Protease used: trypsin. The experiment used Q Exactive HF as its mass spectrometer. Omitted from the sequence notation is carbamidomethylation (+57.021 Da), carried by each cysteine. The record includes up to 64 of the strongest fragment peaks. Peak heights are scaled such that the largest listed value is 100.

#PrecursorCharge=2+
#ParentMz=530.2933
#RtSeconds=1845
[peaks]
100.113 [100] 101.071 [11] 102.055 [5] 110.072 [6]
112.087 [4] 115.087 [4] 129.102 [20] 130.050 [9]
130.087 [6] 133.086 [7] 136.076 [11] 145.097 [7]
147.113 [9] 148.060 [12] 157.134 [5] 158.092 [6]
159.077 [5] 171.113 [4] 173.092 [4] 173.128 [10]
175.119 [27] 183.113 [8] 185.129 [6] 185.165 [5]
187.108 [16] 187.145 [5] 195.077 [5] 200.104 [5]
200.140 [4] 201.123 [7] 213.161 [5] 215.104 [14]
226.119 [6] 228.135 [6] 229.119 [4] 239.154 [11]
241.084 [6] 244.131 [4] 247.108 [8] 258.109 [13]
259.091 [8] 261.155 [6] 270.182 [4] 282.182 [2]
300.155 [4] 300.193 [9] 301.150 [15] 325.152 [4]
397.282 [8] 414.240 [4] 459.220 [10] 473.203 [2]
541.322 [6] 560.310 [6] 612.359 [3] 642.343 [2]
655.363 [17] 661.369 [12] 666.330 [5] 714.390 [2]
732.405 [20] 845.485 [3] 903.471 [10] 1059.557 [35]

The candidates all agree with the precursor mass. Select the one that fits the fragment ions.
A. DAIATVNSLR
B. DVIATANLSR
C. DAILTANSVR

B
The number of matched b and y ions is 2 for A, 6 for B and 2 for C.

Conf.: 99%
Ion assignments:
m/z 112.087: immonium R-NH3
m/z 158.092: y1-NH3+
m/z 175.119: y1+
m/z 187.108: a2+
m/z 215.104: b2+
m/z 300.193: a3+
m/z 414.240: y8-H2O++
m/z 560.310: y5+
m/z 661.369: y6+
m/z 714.390: y7-H2O+
m/z 732.405: y7+
m/z 845.485: y8+